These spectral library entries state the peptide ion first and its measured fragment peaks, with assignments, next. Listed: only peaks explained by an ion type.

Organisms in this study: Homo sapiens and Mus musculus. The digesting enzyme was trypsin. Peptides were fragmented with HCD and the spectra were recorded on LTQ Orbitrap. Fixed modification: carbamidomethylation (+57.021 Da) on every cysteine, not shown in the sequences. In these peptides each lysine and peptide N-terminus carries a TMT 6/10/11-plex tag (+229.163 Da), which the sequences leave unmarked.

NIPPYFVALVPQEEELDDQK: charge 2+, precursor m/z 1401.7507
{136.076, 0.047} [Imm-Y]
{195.113, 0.016} [int PP]
{226.119, 0.036} [int PQ]
{230.171, 0.357} [whole tag]
{233.129, 0.032} [int PY-CO]
{261.124, 0.052} [int PY]
{316.219, 0.168} [a1]
{318.182, 0.017} [int FVA]
{344.214, 1.000} [b1]
{355.162, 0.030} [int PQE]
{358.177, 0.099} [int PPY]
{376.277, 0.100} [y1]
{408.193, 0.056} [int PYF]
{429.304, 0.417} [a2]
{457.299, 0.449} [b2]
{484.205, 0.023} [int PQEE]
{486.325, 0.023} [y2-H2O]
{487.309, 0.056} [y2-NH3]
{504.336, 0.284} [y2]
{505.246, 0.155} [int PPYF]
{507.261, 0.023} [int PYFV]
{554.352, 0.039} [b3]
{578.299, 0.037} [int PYFVA]
{604.315, 0.118} [int PPYFV]
{613.248, 0.020} [int PQEEE]
{619.364, 0.128} [y3]
{675.352, 0.148} [int PPYFVA]
{691.383, 0.018} [int PYFVAL]
{734.391, 0.050} [y4]
{786.474, 0.019} [a5]
{814.469, 0.031} [b5]
{847.475, 0.041} [y5]
{933.542, 0.019} [a6]
{961.538, 0.033} [b6]
{976.518, 0.024} [y6]
{1060.606, 0.023} [b7]
{1105.560, 0.019} [y7]
{1131.642, 0.031} [b8]
{1234.602, 0.015} [y8]
{1244.726, 0.015} [b9]
{1441.704, 0.013} [y10-H2O]
{1442.701, 0.014} [y10-NH3]
{1459.713, 0.100} [y10]
Match confidence: 99%

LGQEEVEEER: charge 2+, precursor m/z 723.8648
{112.087, 0.063} [Imm-R-NH3]
{158.092, 0.193} [y1-NH3]
{175.119, 0.797} [y1]
{186.087, 0.122} [int GQ]
{229.118, 0.065} [int EV]
{230.170, 1.000} [whole tag]
{231.097, 0.048} [int EE-CO]
{241.081, 0.161} [int EE-H2O]
{258.108, 0.042} [int QE]
{259.092, 0.162} [int EE]
{287.134, 0.119} [y2-NH3]
{304.161, 0.627} [y2]
{315.129, 0.099} [int GQE]
{315.259, 0.245} [a1]
{340.150, 0.049} [int EEV-H2O]
{343.254, 0.231} [b1]
{358.160, 0.072} [int EEV]
{400.275, 0.153} [b2]
{416.177, 0.047} [y3-NH3]
{433.203, 0.228} [y3]
{444.172, 0.067} [int GQEE]
{500.339, 0.096} [a3]
{528.334, 0.234} [b3]
{562.245, 0.059} [y4]
{629.381, 0.127} [a4]
{657.376, 0.365} [b4]
{661.313, 0.206} [y5]
{758.423, 0.217} [a5]
{786.418, 0.697} [b5]
{790.355, 0.138} [y6]
{857.490, 0.114} [a6]
{885.486, 0.232} [b6]
{919.398, 0.071} [y7]
{986.534, 0.082} [a7]
{1014.528, 0.234} [b7]
{1104.477, 0.360} [y9]
{1115.576, 0.049} [a8]
{1143.570, 0.121} [b8]
Match confidence: 99%

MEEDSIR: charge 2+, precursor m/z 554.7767
{112.087, 0.063} [Imm-R-NH3]
{158.092, 0.185} [y1-NH3]
{175.119, 1.000} [y1]
{230.170, 0.621} [whole tag]
{271.176, 0.048} [y2-NH3]
{361.210, 0.070} [b1]
{375.235, 0.264} [y3]
{490.255, 0.100} [b2]
{591.300, 0.043} [a3]
{619.299, 0.106} [b3]
{734.321, 0.375} [b4]
{748.345, 0.046} [y6]
{793.358, 0.057} [a5]
{803.343, 0.055} [b5-H2O]
{821.353, 0.158} [b5]
Match confidence: 98%

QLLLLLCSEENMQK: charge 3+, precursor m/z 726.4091
{133.043, 0.113} [Imm-C(cam)]
{189.086, 0.042} [int SE-CO]
{217.081, 0.058} [int SE]
{227.175, 0.041} [int LL]
{230.169, 0.628} [whole tag]
{358.228, 0.168} [b1]
{359.101, 0.050} [int CSE-H2O]
{376.275, 0.518} [y1]
{377.111, 0.040} [int CSE]
{443.318, 0.039} [a2]
{471.313, 0.286} [b2]
{486.323, 0.041} [y2-H2O]
{487.307, 0.090} [y2-NH3]
{504.334, 0.262} [y2]
{556.401, 0.042} [a3]
{584.396, 0.619} [b3]
{635.374, 0.138} [y3]
{669.486, 0.056} [a4]
{697.480, 1.000} [b4]
{749.417, 0.112} [y4]
{782.570, 0.040} [a5]
{810.564, 0.668} [b5]
{861.433, 0.045} [y5-NH3]
{878.458, 0.085} [y5]
{923.648, 0.178} [b6]
{1094.533, 0.059} [y7]
Match confidence: 99%

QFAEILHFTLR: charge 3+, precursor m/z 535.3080
{110.071, 0.371} [Imm-H]
{120.081, 0.072} [Imm-F]
{158.092, 0.044} [y1-NH3]
{175.119, 0.190} [y1]
{187.144, 0.030} [int TL-CO]
{197.128, 0.012} [int TL-H2O]
{201.087, 0.017} [int AE]
{215.139, 0.030} [int TL]
{221.128, 0.013} [int FT-CO]
{223.155, 0.025} [int LH-CO]
{230.170, 0.076} [whole tag]
{231.113, 0.021} [int FT-H2O]
{249.123, 0.021} [int FT]
{251.150, 0.066} [int LH]
{257.139, 0.082} [int HF-CO]
{271.176, 0.053} [y2-NH3]
{285.134, 0.133} [int HF]
{288.203, 0.034} [y2]
{328.187, 0.012} [y5-H2O^2]
{330.234, 0.044} [a1]
{337.192, 0.184} [y5^2]
{348.155, 0.012} [int FAE]
{358.229, 0.239} [b1]
{364.234, 0.012} [int ILH]
{372.224, 0.022} [y3-NH3]
{386.182, 0.027} [int HFT]
{389.250, 0.129} [y3]
{393.735, 0.015} [y6^2]
{398.218, 0.027} [int LHF]
{477.302, 0.041} [a2]
{499.266, 0.021} [int LHFT]
{505.297, 0.284} [b2]
{518.308, 0.028} [y4-H2O]
{519.292, 0.034} [y4-NH3]
{548.339, 0.044} [a3]
{576.334, 0.314} [b3]
{655.367, 0.012} [y5-H2O]
{656.351, 0.042} [y5-NH3]
{673.377, 0.380} [y5]
{677.381, 0.150} [a4]
{705.377, 1.000} [b4]
{786.461, 0.152} [y6]
{790.465, 0.064} [a5]
{818.461, 0.275} [b5]
{899.545, 0.031} [y7]
{903.550, 0.012} [a6]
{931.544, 0.093} [b6]
{1028.587, 0.020} [y8]
{1099.623, 0.015} [y9]
{1246.691, 0.014} [y10]
{1247.694, 0.017} [y10 isotope]
Match confidence: 99%

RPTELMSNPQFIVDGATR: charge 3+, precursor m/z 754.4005
{120.081, 0.117} [Imm-F]
{158.092, 0.069} [y1-NH3]
{175.119, 0.257} [y1]
{198.123, 0.075} [int PQ-CO]
{226.118, 0.303} [int PQ]
{230.170, 0.271} [whole tag]
{259.140, 0.107} [y2-NH3]
{357.211, 0.242} [b4^2]
{373.187, 0.116} [int PQF]
{386.272, 0.119} [b1]
{387.198, 0.060} [y4-NH3]
{404.225, 1.000} [y4]
{413.752, 0.163} [b5^2]
{479.272, 0.152} [b6^2]
{513.783, 0.087} [b7-H2O^2]
{519.252, 0.149} [y5]
{522.789, 0.140} [b7^2]
{570.804, 0.084} [b8-H2O^2]
{571.298, 0.081} [b8-NH3^2]
{579.810, 0.308} [b8^2]
{618.319, 0.333} [y6]
{628.336, 0.095} [b9^2]
{683.851, 0.048} [b10-NH3^2]
{685.416, 0.064} [a4]
{692.365, 0.142} [b10^2]
{696.387, 0.168} [b4-NH3]
{713.413, 0.159} [b4]
{731.403, 0.317} [y7]
{798.503, 0.051} [a5]
{809.471, 0.130} [b5-NH3]
{826.498, 0.104} [b5]
{878.470, 0.544} [y8]
{929.542, 0.086} [a6]
{957.537, 0.095} [b6]
{989.502, 0.155} [y9-NH3]
{1006.529, 0.105} [y9]
{1016.574, 0.130} [a7]
{1026.558, 0.057} [b7-H2O]
{1044.569, 0.100} [b7]
{1103.581, 0.239} [y10]
{1130.617, 0.227} [a8]
{1141.585, 0.087} [b8-NH3]
{1158.611, 0.400} [b8]
Match confidence: 99%